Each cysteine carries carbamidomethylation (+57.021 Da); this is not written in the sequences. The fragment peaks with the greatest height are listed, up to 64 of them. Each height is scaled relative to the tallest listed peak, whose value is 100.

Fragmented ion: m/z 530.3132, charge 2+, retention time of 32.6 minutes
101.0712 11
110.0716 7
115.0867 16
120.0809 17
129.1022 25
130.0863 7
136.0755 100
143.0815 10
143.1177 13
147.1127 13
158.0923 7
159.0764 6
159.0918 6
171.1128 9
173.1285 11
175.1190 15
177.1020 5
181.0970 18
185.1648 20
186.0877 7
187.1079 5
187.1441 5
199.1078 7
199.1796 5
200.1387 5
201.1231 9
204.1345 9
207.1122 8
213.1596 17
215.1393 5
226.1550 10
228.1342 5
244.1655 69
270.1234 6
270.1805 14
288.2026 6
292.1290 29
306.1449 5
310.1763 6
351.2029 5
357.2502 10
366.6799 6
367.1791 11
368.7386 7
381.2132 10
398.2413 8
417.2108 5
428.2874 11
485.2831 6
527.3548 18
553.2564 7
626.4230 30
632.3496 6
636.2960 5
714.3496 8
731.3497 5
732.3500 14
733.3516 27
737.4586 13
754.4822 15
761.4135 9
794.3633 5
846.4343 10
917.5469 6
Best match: AAYQVVALPK [99%]
PTMs: none
Theoretical neutral mass: 1058.6124 Da
Matched intensity: 56%
Neutral mass: 1058.612 Da
Labelled peaks: {"101.0712": "Q immonium", "115.0867": "a2", "129.1022": "y1-H2O", "130.0863": "y1-NH3", "136.0755": "Y immonium", "143.0815": "b2", "143.1177": "int(VA-CO)", "147.1127": "y1", "171.1128": "int(VA)", "200.1387": "int(QV-CO)", "226.1550": "y2-H2O", "228.1342": "int(QV)", "244.1655": "y2", "270.1805": "int(VVA)", "292.1290": "int(YQ)", "306.1449": "b3", "357.2502": "y3", "398.2413": "int(QVVA)", "428.2874": "y4", "527.3548": "y5", "626.4230": "y6", "737.4586": "y7-NH3", "754.4822": "y7", "917.5469": "y8"}

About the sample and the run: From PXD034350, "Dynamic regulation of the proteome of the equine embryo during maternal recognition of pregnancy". The sample material stems from Equus caballus. Sample details: material: embryo (conceptus). The proteins underwent trypsin digestion. These are HCD spectra acquired on Q Exactive HF.